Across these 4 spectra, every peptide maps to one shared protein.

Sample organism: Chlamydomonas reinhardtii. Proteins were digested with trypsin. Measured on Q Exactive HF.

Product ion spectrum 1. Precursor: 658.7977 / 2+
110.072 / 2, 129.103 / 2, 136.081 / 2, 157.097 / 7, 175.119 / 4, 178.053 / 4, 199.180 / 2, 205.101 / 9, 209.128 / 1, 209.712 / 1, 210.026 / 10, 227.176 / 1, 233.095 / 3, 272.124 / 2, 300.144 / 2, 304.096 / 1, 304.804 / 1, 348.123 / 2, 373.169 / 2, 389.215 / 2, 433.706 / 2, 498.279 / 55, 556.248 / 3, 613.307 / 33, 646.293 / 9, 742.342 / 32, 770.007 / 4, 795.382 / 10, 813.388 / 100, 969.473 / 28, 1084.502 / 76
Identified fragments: y7+ at 813.388 | y10+ at 1084.502 | y4+ at 498.279 | y5+ at 613.307 | y6+ at 742.342 | y9+ at 969.473 | y7-H2O+ at 795.382 | a2+ at 205.101 | internal GV at 157.097 | y1+ at 175.119 | b2+ at 233.095 | b3+ at 348.123 | immonium H at 110.072 | internal GV-CO at 129.103 | internal DGV at 272.124 | internal MDG at 304.096
Peptide: TMDGVAEN[Deamidated]SHVR (confidence 98%)

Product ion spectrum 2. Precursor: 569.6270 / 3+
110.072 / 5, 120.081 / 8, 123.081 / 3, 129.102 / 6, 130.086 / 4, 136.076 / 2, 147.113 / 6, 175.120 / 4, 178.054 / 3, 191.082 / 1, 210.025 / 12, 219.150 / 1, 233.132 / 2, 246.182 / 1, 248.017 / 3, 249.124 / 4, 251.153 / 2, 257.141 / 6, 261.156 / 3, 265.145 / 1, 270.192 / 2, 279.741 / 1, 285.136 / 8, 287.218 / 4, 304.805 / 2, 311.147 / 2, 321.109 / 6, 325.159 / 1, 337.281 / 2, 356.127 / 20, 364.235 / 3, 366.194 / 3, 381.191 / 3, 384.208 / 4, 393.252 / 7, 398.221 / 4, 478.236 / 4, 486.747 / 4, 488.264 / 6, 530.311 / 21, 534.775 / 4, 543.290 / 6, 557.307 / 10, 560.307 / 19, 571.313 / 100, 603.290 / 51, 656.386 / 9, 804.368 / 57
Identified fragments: b6+ at 804.368 | b4+ at 603.290 | y4+ at 530.311 | immonium F at 120.081 | y3+ at 393.252 | y1+ at 147.113 | y1-H2O+ at 129.102 | b3+ at 488.264 | immonium H at 110.072 | y1-NH3+ at 130.086 | internal HFV at 384.208 | internal IHF at 398.221 | internal LIH at 364.235 | b2+ at 270.192 | y2+ at 246.182
Peptide: RLW[Dioxidation]DSNM[Oxidation]LIHFVK (confidence 90%)

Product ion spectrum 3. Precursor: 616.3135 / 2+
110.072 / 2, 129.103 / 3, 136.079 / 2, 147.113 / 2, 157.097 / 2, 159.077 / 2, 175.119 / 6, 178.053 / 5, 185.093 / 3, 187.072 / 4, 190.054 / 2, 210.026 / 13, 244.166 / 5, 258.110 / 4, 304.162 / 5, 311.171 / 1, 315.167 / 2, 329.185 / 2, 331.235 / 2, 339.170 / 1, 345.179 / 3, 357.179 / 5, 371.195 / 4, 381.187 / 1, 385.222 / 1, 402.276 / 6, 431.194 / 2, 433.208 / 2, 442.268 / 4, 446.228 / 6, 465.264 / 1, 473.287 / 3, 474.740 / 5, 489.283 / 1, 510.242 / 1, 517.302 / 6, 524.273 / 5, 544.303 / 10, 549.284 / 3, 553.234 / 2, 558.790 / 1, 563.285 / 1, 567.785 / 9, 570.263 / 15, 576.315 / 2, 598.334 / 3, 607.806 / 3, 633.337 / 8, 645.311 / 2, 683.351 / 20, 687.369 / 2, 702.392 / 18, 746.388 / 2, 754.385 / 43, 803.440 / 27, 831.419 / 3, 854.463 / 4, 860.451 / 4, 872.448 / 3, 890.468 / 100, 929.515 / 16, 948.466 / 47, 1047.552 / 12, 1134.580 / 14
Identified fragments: y8+ at 948.466 | y6+ at 754.385 | y5+ at 683.351 | y4+ at 570.263 | y10+ at 1134.580 | y9+ at 1047.552 | y10++ at 567.785 | y7++ at 446.228 | y1+ at 175.119 | y2+ at 304.162 | y8++ at 474.740 | y9++ at 524.273 | p-NH3++ at 607.806 | b2+ at 185.093 | b6+ at 549.284 | y3+ at 433.208 | y4-NH3+ at 553.234 | a2+ at 157.097 | immonium H at 110.072 | internal SVGH at 381.187 | y10-H2O++ at 558.790
Peptide: PSVGHALHEER (confidence 99%)

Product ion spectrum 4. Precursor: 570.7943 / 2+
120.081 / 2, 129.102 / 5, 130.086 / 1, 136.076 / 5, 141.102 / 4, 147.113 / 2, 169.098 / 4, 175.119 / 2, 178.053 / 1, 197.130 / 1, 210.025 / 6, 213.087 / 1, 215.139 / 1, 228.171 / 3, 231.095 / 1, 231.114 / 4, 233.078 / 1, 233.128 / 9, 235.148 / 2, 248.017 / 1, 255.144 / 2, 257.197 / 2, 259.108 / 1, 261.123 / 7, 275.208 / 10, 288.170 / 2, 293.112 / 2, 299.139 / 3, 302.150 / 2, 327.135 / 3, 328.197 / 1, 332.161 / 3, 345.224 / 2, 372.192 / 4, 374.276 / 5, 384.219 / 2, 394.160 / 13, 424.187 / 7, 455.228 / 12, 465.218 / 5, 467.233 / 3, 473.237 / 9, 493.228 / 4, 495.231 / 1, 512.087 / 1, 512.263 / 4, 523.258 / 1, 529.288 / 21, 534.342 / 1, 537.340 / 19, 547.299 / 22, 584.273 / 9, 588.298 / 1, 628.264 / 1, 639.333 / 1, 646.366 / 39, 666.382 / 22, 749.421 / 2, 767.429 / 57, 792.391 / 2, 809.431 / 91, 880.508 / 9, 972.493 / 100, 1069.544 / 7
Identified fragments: y7+ at 972.493 | y6+ at 809.431 | y5+ at 646.366 | y4+ at 547.299 | y4-H2O+ at 529.288 | internal PY-CO at 233.128 | y8+ at 1069.544 | internal PY at 261.123 | internal PYY at 424.187 | immonium Y at 136.076 | b2+ at 169.098 | a2+ at 141.102 | internal YY-CO at 299.139 | a4+ at 467.233 | b3+ at 332.161 | internal YY at 327.135 | y1+ at 175.119 | y3+ at 345.224 | internal VW[Oxidation] at 302.150 | y3-NH3+ at 328.197 | internal PYYV at 523.258 | b4+ at 495.231
Peptide: APYYVW[Oxidation]IGR (confidence 90%)

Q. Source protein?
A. Betaine lipid synthase (BTA1, Q6DN05).

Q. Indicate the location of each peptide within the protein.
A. APYYVWIGR (261-269), PSVGHALHEER (271-281), RLWDSNMLIHFVK (448-460), TMDGVAENSHVR (512-523).

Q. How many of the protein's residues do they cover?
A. 7% of the protein: 45 of 666 residues.